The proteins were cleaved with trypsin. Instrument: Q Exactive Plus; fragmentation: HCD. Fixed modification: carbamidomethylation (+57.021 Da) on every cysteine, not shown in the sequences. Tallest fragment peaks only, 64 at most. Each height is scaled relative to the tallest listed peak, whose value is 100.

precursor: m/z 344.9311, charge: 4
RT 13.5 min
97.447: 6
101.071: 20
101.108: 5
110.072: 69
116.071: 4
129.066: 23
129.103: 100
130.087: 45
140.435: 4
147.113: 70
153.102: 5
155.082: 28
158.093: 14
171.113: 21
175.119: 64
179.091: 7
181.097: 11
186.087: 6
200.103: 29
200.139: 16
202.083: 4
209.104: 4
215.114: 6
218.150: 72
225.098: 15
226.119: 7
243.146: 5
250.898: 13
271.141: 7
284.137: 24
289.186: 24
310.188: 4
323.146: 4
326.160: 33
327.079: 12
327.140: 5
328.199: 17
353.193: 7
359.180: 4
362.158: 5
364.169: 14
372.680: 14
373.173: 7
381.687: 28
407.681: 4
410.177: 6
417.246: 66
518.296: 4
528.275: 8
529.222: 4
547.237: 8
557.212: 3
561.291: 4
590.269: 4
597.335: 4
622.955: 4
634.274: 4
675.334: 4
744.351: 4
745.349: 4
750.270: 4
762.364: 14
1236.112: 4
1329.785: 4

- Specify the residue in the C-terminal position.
  K = lysine.

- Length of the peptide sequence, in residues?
  Length: 14 residues.

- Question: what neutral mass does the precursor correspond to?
  The m/z less the proton mass (1.00728), all multiplied by 4, is 1375.695 Da.

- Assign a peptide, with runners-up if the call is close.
  1. KSHHANSPTAGAAK [0.99]

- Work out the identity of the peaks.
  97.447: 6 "?"
101.071: 20 "internal AG-CO"
101.108: 5 "a1"
110.072: 69 "immonium H"
116.071: 4 "?"
129.066: 23 "internal AG"
129.103: 100 "y1-H2O"
130.087: 45 "y1-NH3"
140.435: 4 "?"
147.113: 70 "y1"
153.102: 5 "?"
155.082: 28 "?"
158.093: 14 "internal AN-CO"
171.113: 21 "?"
175.119: 64 "?"
179.091: 7 "?"
181.097: 11 "?"
186.087: 6 "internal AN"
200.103: 29 "internal AGA"
200.139: 16 "y2-H2O"
202.083: 4 "internal NS"
209.104: 4 "internal HA"
215.114: 6 "?"
218.150: 72 "y2"
225.098: 15 "internal SH"
226.119: 7 "?"
243.146: 5 "?"
250.898: 13 "?"
271.141: 7 "internal AGAA"
284.137: 24 "?"
289.186: 24 "y3"
310.188: 4 "?"
323.146: 4 "internal HAN"
326.160: 33 "?"
327.079: 12 "?"
327.140: 5 "?"
328.199: 17 "y4-H2O"
353.193: 7 "b3"
359.180: 4 "?"
362.158: 5 "internal SHH"
364.169: 14 "?"
372.680: 14 "b7-H2O 2+"
373.173: 7 "b7-NH3 2+"
381.687: 28 "b7 2+"
407.681: 4 "?"
410.177: 6 "internal HANS"
417.246: 66 "y5"
518.296: 4 "y6"
528.275: 8 "?"
529.222: 4 "?"
547.237: 8 "?"
557.212: 3 "?"
561.291: 4 "b5"
590.269: 4 "?"
597.335: 4 "y7-H2O"
622.955: 4 "?"
634.274: 4 "?"
675.334: 4 "b6"
744.351: 4 "b7-H2O"
745.349: 4 "?"
750.270: 4 "?"
762.364: 14 "b7"
1236.112: 4 "?"
1329.785: 4 "?"

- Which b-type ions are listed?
  b3, b5, b6 and b7.